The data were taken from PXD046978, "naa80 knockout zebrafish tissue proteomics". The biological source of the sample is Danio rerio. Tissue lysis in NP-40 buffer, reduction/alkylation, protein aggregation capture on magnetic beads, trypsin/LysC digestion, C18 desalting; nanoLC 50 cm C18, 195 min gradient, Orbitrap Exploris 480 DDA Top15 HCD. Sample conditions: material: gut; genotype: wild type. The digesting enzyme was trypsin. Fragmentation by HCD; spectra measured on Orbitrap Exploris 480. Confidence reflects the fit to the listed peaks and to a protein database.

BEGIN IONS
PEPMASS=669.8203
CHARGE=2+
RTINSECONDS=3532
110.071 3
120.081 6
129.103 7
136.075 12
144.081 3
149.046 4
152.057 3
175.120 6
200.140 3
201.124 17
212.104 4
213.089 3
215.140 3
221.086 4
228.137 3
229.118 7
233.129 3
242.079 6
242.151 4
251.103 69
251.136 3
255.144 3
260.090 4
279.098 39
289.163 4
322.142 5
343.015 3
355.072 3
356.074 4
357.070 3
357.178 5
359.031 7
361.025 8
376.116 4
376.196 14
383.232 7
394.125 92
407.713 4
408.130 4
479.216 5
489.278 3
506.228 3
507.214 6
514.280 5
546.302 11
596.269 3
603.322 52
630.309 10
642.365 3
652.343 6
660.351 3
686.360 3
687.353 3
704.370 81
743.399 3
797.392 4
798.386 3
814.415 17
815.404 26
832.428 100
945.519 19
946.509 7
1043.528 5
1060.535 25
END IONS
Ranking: {"DYDIQTGGLSNR": "very high"}
PTMs: none
Molecular formula: C55H87N17O22
Theoretical neutral mass: 1337.6212 Da
Error: +3.6 ppm
Bond coverage: 10 of 11
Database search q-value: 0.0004
Source protein: Regucalcin (rgn, Q6TLF6)
Taxon: Danio rerio
Order taken from the database: D1-Y2
Annotation: 175.120: y1 | 289.163: y2 | 376.196: y3 | 489.278: y4 | 546.302: y5 | 603.322: y6 | 704.370: y7 | 832.428: y8 | 945.519: y9 | 1060.535: y10 | 279.098: b2 | 394.125: b3 | 507.214: b4 | 686.360: y7-H2O | 687.353: y7-NH3 | 814.415: y8-H2O | 815.404: y8-NH3 | 407.713: y8-H2O++ | 1043.528: y10-NH3 | 376.116: b3-H2O | 251.103: a2 | 479.216: a4 | 201.124: int(LS) | 228.137: int(GGL) | 229.118: int(DI) | 242.151: int(IQ) | 357.178: int(DIQ) | 136.075: imm Y